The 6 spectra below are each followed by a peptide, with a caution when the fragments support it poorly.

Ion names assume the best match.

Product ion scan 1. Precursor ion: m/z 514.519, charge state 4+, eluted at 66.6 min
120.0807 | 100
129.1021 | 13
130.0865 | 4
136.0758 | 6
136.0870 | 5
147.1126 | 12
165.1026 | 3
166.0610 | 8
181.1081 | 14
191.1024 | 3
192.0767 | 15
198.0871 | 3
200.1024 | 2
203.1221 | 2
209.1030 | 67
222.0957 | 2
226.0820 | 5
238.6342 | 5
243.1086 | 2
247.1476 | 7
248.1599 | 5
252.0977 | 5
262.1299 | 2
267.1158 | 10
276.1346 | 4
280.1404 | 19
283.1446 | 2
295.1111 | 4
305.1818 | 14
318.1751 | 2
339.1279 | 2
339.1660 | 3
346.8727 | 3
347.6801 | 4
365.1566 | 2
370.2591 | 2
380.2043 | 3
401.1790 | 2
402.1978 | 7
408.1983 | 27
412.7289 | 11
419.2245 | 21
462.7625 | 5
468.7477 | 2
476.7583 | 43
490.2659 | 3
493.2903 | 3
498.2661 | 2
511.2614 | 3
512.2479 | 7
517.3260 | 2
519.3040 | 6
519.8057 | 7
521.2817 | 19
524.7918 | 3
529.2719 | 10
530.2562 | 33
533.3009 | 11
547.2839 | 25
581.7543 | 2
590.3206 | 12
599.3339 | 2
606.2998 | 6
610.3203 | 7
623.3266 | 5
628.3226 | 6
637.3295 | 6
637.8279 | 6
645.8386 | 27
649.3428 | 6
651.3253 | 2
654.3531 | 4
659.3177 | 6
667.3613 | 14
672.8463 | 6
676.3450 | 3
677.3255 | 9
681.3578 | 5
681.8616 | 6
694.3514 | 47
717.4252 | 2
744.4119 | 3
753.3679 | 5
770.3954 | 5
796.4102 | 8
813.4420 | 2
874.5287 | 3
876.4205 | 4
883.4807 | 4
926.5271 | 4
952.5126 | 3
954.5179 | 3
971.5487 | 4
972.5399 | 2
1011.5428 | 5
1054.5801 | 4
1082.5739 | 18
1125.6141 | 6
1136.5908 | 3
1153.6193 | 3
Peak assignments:
147.1126 → y1
248.1599 → y2
305.1818 → y3
419.2245 → y4
547.2839 → y5
694.3514 → y6
347.6801 → y6^2
876.4205 → y8
209.1030 → b2
280.1404 → b3
408.1983 → b4
521.2817 → b5
412.7289 → b7^2
952.5126 → b8
476.7583 → b8^2
318.1751 → b8^3
533.3009 → b9^2
590.3206 → b10^2
645.8386 → b11^2
681.3578 → b12^2
129.1021 → y1-18
130.0865 → y1-17
402.1978 → y4-17
529.2719 → y5-18
530.2562 → y5-17
676.3450 → y6-18
677.3255 → y6-17
339.1660 → y6-17^2
262.1299 → b3-18
651.3253 → b6-17
524.7918 → b9-17^2
637.3295 → b11-17^2
672.8463 → b12-17^2
181.1081 → a2
380.2043 → a4
493.2903 → a5
198.0871 → internal NQ[Ammonia-loss]-28
200.1024 → internal AQ
226.0820 → internal NQ[Ammonia-loss]
243.1086 → internal QN
276.1346 → internal FQ
401.1790 → internal QNGT
120.0807 → immonium F
637.8279 → b11-17^2 iso1
681.8616 → b12^2 iso1
Potential peptides:
1) AHAQIFRQINQ[Ammonia-loss]AFQNGTK, likely, 65%
2) AHAQIFRQIN[Ammonia-loss]QAFQNGTK, long shot, 10%

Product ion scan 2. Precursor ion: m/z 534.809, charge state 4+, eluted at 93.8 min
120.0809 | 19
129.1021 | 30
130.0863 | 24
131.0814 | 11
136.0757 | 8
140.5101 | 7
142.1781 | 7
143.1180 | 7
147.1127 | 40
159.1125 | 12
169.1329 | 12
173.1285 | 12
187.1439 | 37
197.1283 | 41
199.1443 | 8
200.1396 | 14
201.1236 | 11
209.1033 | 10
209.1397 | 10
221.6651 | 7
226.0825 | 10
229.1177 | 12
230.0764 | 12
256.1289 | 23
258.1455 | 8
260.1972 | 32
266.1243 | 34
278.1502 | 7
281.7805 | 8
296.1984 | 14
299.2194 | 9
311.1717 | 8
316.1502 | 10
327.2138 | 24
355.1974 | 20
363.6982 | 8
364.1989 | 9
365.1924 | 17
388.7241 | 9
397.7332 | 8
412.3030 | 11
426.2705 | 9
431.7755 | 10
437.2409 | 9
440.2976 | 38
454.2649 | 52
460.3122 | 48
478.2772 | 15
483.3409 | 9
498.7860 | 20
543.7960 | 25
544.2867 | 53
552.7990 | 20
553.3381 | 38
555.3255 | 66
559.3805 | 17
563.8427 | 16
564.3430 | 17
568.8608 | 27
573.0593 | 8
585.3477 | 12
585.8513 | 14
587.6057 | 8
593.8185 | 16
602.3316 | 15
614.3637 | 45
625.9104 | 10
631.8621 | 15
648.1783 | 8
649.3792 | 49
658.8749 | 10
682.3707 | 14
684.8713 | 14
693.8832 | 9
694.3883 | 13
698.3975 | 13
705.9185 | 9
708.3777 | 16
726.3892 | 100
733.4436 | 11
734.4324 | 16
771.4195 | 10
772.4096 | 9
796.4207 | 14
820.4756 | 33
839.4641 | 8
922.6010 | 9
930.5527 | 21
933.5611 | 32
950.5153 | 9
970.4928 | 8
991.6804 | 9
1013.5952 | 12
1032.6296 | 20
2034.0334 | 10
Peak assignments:
147.1127 → y1
260.1972 → y2
187.1439 → y3^2
460.3122 → y4
559.3805 → y5
733.4436 → y7
820.4756 → y8
933.5611 → y9
1032.6296 → y10
585.3477 → y11^2
649.3792 → y13^2
705.9185 → y14^2
734.4324 → y15^2
327.2138 → b2
440.2976 → b3
555.3255 → b4
726.3892 → b6
363.6982 → b6^2
552.7990 → b10^2
602.3316 → b11^2
658.8749 → b12^2
129.1021 → y1-18
130.0863 → y1-17
708.3777 → b6-18
543.7960 → b10-18^2
544.2867 → b10-17^2
593.8185 → b11-17^2
693.8832 → b13-17^2
299.2194 → a2
412.3030 → a3
698.3975 → a6
173.1285 → internal LS-28
201.1236 → internal LS
209.1033 → internal AH
229.1177 → internal ID
230.0764 → internal DN
266.1243 → internal GAH
365.1924 → internal GAHV
585.8513 → y11^2 iso1
694.3883 → b13-17^2 iso1
Potential peptides:
1) [Carbamidomethyl]-RLIDNGLGAHVLSSSVSLLK, likely, 70%

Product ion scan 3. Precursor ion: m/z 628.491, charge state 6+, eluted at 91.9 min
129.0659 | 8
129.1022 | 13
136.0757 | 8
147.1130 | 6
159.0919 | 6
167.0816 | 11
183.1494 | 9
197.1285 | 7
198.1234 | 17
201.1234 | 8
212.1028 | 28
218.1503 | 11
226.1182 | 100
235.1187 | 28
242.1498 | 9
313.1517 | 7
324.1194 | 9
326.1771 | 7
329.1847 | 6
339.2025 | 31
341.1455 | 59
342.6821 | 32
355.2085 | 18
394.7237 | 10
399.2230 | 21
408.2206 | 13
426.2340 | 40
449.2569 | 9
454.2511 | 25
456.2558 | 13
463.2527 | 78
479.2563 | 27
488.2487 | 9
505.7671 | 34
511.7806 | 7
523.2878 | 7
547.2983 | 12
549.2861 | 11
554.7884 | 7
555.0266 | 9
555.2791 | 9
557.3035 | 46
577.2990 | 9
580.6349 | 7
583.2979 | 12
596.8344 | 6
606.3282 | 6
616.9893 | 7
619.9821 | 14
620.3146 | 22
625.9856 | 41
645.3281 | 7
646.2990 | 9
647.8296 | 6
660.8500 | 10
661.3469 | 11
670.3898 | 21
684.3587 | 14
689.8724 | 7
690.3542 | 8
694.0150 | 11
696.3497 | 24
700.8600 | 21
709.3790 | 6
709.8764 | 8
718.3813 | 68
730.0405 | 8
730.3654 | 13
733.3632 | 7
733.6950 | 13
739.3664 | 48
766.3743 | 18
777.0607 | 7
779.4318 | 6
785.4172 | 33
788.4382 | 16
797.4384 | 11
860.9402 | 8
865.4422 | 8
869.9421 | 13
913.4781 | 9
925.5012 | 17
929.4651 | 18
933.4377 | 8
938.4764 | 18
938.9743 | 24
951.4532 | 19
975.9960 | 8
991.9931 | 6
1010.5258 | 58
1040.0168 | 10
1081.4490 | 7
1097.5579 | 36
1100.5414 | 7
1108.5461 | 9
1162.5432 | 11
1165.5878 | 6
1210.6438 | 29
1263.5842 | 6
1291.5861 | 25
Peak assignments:
147.1130 → y1
218.1503 → y2
355.2085 → y3
456.2558 → y4
557.3035 → y5
670.3898 → y6
785.4172 → y7
913.4781 → y8
1010.5258 → y9
505.7671 → y9^2
1097.5579 → y10
549.2861 → y10^2
1210.6438 → y11
718.3813 → y13^2
479.2563 → y13^3
577.2990 → y30^6
235.1187 → b2
547.2983 → b5
684.3587 → b6
342.6821 → b6^2
797.4384 → b7
399.2230 → b7^2
925.5012 → b8
463.2527 → b8^2
511.7806 → b9^2
596.8344 → b11^2
689.8724 → b12^2
583.2979 → b15^3
938.4764 → b16^2
625.9856 → b16^3
696.3497 → b18^3
1108.5461 → b19^2
739.3664 → b19^3
777.0607 → b20^3
129.1022 → y1-18
201.1234 → y2-17
660.8500 → y12-18^2
661.3469 → y12-17^2
709.3790 → y13-18^2
779.4318 → b7-18
454.2511 → b8-18^2
865.4422 → b15-18^2
929.4651 → b16-18^2
198.1234 → internal QP-28
212.1028 → internal PN
226.1182 → internal QP
242.1498 → internal LQ
313.1517 → internal SPQ
329.1847 → internal QLS
339.2025 → internal LQP
341.1455 → internal PNE
426.2340 → internal PQLS
523.2878 → internal PQLSP
555.2791 → internal PQDIT
159.0919 → immonium W
709.8764 → y13-18^2 iso1
938.9743 → b16^2 iso1
Potential peptides:
1) HPALQHLQPLGWMHTQPNELPQLSPQDITTHAK picked at isotope +2, likely, 80%
2) HPALQHLQPLGWMHTQPN[Deamidated]ELPQLSPQDITTHAK picked at isotope +1, long shot, 15%

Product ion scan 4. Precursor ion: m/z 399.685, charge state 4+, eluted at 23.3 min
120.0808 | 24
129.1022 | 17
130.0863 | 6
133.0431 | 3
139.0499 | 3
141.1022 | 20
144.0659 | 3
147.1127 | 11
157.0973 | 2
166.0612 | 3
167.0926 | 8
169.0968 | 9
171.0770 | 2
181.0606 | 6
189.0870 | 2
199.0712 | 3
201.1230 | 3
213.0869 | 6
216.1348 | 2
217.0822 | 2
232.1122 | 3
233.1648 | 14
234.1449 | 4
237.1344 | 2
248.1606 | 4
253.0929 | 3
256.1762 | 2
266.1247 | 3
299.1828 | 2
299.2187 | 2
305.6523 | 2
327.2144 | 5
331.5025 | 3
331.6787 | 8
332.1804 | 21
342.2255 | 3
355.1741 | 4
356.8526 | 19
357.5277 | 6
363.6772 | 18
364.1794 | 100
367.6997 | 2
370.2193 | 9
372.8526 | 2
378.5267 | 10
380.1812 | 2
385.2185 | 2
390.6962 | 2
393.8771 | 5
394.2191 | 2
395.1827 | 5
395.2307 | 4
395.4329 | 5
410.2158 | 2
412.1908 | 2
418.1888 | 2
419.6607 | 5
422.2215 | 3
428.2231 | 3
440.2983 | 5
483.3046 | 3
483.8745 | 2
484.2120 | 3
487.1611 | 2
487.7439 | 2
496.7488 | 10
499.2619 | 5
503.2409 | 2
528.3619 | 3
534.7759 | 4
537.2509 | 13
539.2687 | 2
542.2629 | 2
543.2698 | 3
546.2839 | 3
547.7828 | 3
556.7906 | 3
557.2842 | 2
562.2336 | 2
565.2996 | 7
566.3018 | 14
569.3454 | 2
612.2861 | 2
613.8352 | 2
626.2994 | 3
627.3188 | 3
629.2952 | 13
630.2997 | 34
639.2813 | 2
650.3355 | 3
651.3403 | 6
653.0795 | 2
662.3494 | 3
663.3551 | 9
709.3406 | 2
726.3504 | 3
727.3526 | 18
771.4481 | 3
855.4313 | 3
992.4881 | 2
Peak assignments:
147.1127 → y1
234.1449 → y2
428.2231 → y3
499.2619 → y4
167.0926 → y4^3
627.3188 → y5
855.4313 → y7
992.4881 → y8
496.7488 → y8^2
331.5025 → y8^3
546.2839 → y9^2
626.2994 → y10^2
483.8745 → b12^3
129.1022 → y1-18
130.0863 → y1-17
216.1348 → y2-18
410.2158 → y3-18
305.6523 → y5-17^2
487.7439 → y8-18^2
487.1611 → b4-18
419.6607 → b7-18^2
395.1827 → p-18^4
395.4329 → p-17^4
133.0431 → immonium C(cam)
484.2120 → b12^3 iso1
Potential peptides:
1) QDTC[Carbamidomethyl]VHDLQAH[Carbamidomethyl]SK, toss-up, 40%

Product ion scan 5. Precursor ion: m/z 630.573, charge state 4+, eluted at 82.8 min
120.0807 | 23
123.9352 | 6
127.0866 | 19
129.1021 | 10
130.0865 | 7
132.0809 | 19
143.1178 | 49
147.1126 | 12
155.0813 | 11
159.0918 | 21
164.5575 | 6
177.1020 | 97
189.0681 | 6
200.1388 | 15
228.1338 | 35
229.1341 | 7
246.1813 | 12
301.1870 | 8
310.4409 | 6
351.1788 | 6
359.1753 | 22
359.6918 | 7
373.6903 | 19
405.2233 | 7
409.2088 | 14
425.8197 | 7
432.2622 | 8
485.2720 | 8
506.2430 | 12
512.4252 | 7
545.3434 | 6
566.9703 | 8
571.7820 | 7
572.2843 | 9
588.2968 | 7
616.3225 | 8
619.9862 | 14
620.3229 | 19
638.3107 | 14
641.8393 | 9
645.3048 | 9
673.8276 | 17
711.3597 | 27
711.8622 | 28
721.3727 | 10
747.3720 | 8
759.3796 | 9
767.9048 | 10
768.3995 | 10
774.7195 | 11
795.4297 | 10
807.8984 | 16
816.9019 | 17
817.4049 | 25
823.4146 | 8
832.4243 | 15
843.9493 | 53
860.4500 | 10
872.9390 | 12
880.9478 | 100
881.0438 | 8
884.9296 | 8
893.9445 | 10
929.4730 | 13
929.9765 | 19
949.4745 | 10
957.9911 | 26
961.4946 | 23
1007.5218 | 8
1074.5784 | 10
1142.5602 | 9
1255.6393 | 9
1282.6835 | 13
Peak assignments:
147.1126 → y1
711.3597 → y12^2
767.9048 → y13^2
832.4243 → y14^2
880.9478 → y15^2
929.4730 → y16^2
619.9862 → y16^3
957.9911 → y17^2
1007.5218 → y18^2
228.1338 → b2
359.1753 → b3
506.2430 → b4
759.3796 → b7
129.1021 → y1-18
130.0865 → y1-17
823.4146 → y14-18^2
949.4745 → y17-17^2
143.1178 → a1
200.1388 → a2
120.0807 → immonium F
620.3229 → y16^3 iso1
711.8622 → y12^2 iso1
768.3995 → y13^2 iso1
929.9765 → y16^2 iso1
Potential peptides:
1) [Carbamidomethyl]-LGMFVGPPELPTGYRARTQEDK, toss-up, 40%

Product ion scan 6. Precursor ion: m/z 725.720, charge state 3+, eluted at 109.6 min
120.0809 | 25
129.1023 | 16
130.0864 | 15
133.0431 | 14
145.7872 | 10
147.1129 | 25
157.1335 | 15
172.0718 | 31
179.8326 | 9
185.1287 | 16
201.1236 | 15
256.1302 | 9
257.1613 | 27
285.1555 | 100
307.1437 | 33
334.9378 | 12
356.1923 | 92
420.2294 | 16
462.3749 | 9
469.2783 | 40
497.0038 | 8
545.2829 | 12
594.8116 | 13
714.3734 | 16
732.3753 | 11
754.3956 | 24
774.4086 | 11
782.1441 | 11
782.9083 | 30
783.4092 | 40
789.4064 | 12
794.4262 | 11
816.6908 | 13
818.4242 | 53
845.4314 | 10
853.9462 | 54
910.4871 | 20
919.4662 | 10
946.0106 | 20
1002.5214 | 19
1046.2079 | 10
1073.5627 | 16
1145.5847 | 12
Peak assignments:
147.1129 → y1
307.1437 → y2
420.2294 → y3
794.4262 → y7
1002.5214 → y9
1073.5627 → y10
754.3956 → y14^2
782.9083 → y15^2
818.4242 → y16^2
853.9462 → y17^2
910.4871 → y18^2
946.0106 → y19^2
172.0718 → b2
285.1555 → b3
356.1923 → b4
469.2783 → b5
129.1023 → y1-18
130.0864 → y1-17
845.4314 → y17-17^2
257.1613 → a3
157.1335 → internal AL-28
185.1287 → internal AL
201.1236 → internal LS
120.0809 → immonium F
133.0431 → immonium C(cam)
783.4092 → y15^2 iso1
Potential peptides:
1) [Carbamyl]-GALALAAGPLSHAAHGFAVLC[Carbamidomethyl]K, very likely, 90%
Molecular formula: C97H155N29O26S; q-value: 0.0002; Residues the ladder does not order: G1-A2, P9-H12, A14-H15, G16-V19

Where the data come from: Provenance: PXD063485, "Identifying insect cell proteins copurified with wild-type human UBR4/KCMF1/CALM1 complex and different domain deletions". The sample derives from Trichoplusia ni. Conditions of this sample: strain: High Five cells; material: purified recombinant human UBR4/KCMF1/CALM1 complex with copurified insect proteins; extract: HisTrap affinity and size-exclusion purification. Enzyme used for proteolysis: trypsin. Note that the data were acquired on Orbitrap Exploris 480 with HCD fragmentation.